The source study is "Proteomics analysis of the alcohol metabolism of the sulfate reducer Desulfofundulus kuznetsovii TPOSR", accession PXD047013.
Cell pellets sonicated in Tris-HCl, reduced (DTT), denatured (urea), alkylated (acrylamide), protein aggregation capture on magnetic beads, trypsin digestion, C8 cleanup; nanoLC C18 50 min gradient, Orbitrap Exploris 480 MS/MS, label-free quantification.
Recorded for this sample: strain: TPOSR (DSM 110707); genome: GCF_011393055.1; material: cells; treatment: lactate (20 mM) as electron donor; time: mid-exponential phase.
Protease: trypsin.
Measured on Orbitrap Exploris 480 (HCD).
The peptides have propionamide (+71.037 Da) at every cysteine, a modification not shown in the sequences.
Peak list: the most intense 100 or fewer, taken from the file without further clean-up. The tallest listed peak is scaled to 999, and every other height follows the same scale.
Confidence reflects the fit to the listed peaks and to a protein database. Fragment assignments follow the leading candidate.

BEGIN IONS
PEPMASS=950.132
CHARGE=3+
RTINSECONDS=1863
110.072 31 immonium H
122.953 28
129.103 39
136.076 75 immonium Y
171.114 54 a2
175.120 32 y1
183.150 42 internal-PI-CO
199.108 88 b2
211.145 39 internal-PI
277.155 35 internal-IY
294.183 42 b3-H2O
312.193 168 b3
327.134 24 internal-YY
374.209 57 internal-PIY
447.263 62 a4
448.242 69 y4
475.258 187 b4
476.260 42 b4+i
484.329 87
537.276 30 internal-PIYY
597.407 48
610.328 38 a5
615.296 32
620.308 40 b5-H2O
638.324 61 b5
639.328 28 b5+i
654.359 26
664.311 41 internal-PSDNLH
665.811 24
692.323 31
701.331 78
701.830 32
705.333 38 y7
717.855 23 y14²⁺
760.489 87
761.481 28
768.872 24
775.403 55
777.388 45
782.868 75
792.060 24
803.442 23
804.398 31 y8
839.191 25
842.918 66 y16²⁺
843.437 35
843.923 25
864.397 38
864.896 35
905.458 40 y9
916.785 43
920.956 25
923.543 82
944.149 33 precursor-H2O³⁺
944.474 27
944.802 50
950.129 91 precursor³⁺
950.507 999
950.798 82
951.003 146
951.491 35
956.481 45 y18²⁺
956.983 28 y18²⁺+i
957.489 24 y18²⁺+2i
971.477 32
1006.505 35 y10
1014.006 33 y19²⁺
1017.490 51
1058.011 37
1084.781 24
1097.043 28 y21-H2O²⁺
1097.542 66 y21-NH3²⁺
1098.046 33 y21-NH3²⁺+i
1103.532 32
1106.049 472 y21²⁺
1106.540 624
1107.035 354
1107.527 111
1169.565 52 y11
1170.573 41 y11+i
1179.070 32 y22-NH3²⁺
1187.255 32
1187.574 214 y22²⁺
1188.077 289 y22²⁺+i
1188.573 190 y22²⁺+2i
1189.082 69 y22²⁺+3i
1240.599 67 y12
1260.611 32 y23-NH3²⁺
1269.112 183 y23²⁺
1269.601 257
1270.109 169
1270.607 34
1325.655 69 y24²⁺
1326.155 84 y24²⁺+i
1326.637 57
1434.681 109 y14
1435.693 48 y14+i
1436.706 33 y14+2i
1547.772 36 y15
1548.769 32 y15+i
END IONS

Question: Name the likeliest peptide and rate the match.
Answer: TPIYYPSDNLHIGHAYTTVAADAMAR (99%)

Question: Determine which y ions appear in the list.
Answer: y1, y4, y7, y8, y9, y10, y11, y12, y14, y15, y16, y18, y19, y21, y22, y23 and y24.

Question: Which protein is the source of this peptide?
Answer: Methionine--tRNA ligase (metG, A0A6N7IUB2, Desulfofundulus thermobenzoicus), residues 9 to 34; number of other genes with the same peptide: 1.

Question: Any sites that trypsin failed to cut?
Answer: None present.

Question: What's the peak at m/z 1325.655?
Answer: For m/z 1325.655, the assignment is y24²⁺: the last 24 residues (IYYPSDNLHIGHAYTTVAADAMAR), charge 2+.